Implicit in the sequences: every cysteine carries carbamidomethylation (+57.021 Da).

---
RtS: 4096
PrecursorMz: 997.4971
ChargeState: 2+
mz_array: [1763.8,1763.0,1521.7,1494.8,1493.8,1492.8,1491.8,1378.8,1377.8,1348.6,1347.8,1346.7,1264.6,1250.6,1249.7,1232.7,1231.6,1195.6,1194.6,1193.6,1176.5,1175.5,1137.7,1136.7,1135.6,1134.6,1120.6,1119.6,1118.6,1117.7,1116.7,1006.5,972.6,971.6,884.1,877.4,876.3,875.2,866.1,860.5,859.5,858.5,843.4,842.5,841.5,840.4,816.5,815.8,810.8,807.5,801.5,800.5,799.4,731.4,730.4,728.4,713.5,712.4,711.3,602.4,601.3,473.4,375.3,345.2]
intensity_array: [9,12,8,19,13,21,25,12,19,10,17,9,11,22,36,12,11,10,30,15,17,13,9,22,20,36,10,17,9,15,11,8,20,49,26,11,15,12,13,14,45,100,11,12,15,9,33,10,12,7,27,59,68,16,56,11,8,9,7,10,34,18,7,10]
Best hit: INFQNQDYIQEQQIGR
ID confidence: fairly confident, 90%
Mods: none
Calculated mass: 1992.9654 Da
Error: +7.2 ppm
Protein match: ABC3 transporter permease C-terminal domain-containing protein (mhp452, Q600K3)
Protein positions: 513-528
Order not fixed by the main ion series: I1-N2, G15-R16
Peak labels: y3 345.2 | y4 473.4 | y5 601.3 | y6 730.4 | y7 858.5 | y8 971.6 | y9 1134.6 | y10 1249.7 | y11 1377.8 | y12 1491.8 | y14²⁺ 884.1 | b3 375.3 | b9 1136.7 | b10 1264.6 | b12 1521.7 | b14 1763.0 | y6-H2O 712.4 | y7-H2O 840.4 | y7-NH3 841.5 | y9-H2O 1116.7 | y9-NH3 1117.7 | y10-NH3 1232.7 | b6-NH3 728.4 | b8-NH3 1006.5 | b9-NH3 1119.6 | y5 13C 602.4 | y6 13C 731.4 | y7 13C 859.5 | y8 13C 972.6 | b9-NH3 13C 1120.6 | y9 13C 1135.6 | b9 13C 1137.7 | y10 13C 1250.6 | y11 13C 1378.8 | y12 13C 1492.8 | b14 13C 1763.8

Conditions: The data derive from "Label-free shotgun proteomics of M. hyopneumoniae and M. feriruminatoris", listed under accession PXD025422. Species in the dataset: Mesomycoplasma hyopneumoniae 232 and Mycoplasma feriruminatoris. The sample: strain: 232; material: cells; medium: Hayflick medium without glucose with 0.5% sodium pyruvate; time: 48 h growth. The protease used was trypsin. The peptide ions were fragmented by CID; the mass spectrometer was LTQ Orbitrap Velos. Fragments were measured at unit resolution, so match them within 0.5 m/z.